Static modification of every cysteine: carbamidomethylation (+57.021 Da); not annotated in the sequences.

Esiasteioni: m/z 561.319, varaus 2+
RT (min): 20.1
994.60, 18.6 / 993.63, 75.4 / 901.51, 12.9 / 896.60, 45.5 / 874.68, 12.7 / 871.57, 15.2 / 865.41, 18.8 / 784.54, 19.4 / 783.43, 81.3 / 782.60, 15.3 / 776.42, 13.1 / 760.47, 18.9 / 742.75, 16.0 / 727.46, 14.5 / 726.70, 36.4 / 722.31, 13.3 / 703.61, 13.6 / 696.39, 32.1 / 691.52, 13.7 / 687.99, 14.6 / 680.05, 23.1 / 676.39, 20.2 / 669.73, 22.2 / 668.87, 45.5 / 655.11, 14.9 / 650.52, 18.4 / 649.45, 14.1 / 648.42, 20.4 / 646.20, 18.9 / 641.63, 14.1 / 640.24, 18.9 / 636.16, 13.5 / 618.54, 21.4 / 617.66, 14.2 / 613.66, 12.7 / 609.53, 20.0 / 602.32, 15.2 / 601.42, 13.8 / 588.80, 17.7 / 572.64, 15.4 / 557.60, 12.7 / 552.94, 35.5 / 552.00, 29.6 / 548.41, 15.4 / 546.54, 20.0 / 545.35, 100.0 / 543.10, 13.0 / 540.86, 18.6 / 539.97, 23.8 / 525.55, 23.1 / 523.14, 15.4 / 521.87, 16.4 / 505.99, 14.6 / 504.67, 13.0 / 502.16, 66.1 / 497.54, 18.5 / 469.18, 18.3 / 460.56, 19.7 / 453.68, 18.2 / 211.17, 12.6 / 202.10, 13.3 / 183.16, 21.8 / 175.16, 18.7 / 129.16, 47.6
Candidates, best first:
1. KPISSFSSLR: 99%
Modifications: none; Molecular formula: C50H84N14O15; Explained intensity: 22%; Bond coverage: 6 of 9; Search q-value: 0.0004; Protein match: Probable serine protease do-like (degP, P57322); Protein positions: 344-353; Measured neutral mass: 1120.623 Da; Stretches of unproven order: F6-L9
Annotation:
y7	783.43
y9	993.63
y8	896.60
y6	696.39
y5	609.53
y7 isotope	784.54
y1	175.16
y9 isotope	994.60
y9++	497.54

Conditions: Taxonomy: Buchnera aphidicola str. APS (Acyrthosiphon pisum). Sample conditions: strain: APS (symbiont of Acyrthosiphon pisum); material: Buchnera cells isolated from pea aphids; host: Acyrthosiphon pisum line LSR1, 4th instar. The protein sample was treated with trypsin for digestion. Acquisition instrument: Orbitrap Fusion. MS2 resolution: low (0.5 m/z tolerance).